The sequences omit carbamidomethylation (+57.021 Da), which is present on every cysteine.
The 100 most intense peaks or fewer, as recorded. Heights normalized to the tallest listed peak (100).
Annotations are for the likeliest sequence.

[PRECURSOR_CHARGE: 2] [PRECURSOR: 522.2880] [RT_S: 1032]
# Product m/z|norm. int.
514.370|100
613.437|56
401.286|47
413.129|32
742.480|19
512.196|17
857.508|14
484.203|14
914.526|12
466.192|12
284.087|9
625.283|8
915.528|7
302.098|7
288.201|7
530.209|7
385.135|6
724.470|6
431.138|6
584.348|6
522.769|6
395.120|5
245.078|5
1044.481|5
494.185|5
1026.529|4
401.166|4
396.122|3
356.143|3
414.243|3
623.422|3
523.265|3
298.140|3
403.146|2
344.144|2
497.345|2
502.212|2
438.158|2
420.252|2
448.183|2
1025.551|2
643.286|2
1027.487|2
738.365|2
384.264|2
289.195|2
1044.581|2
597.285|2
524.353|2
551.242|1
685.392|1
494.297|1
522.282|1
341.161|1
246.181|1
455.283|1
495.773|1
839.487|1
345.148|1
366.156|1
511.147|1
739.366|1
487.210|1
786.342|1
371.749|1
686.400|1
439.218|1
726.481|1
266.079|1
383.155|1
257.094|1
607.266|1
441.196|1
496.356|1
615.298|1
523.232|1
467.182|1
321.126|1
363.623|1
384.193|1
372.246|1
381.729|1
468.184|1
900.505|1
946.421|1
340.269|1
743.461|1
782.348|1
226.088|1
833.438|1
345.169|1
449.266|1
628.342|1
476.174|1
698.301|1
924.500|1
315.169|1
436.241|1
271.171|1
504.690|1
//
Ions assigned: 288.201 (y2), 401.286 (y3), 514.370 (y4), 613.437 (y5), 742.480 (y6), 371.749 (y6++), 857.508 (y7), 914.526 (y8), 302.098 (b3), 431.138 (b4), 530.209 (b5), 643.286 (b6), 271.171 (y2-NH3), 384.264 (y3-NH3), 496.356 (y4-H2O), 497.345 (y4-NH3), 724.470 (y6-H2O), 839.487 (y7-H2O), 420.252 (y7-H2O++), 284.087 (b3-H2O), 413.129 (b4-H2O), 512.196 (b5-H2O), 625.283 (b6-H2O), 738.365 (b7-H2O), 403.146 (a4), 502.212 (a5), 615.298 (a6), 245.078 (DE internal), 344.144 (DEV internal), 401.166 (GDEV internal), 455.283 (EVIL internal), 345.148 (DEV internal 13C), 739.366 (b7-H2O 13C), 915.528 (y8 13C)
Peptide call: EGDEVILLR
Conf.: 0.99
Modifications: none
Elemental formula: C45H78N12O16
Theoretical neutral mass: 1042.5659 Da
Precursor error: -4.2 ppm
Matched intensity: 74%
Source protein: enoyl-[acyl-carrier-protein] reductase (Amuc_1190, B2URD0)
Neutral mass: 1042.561 Da

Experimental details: Sample species: Akkermansia muciniphila ATCC BAA-835. The proteins were cleaved with trypsin. The mass spectrometer was timsTOF Pro.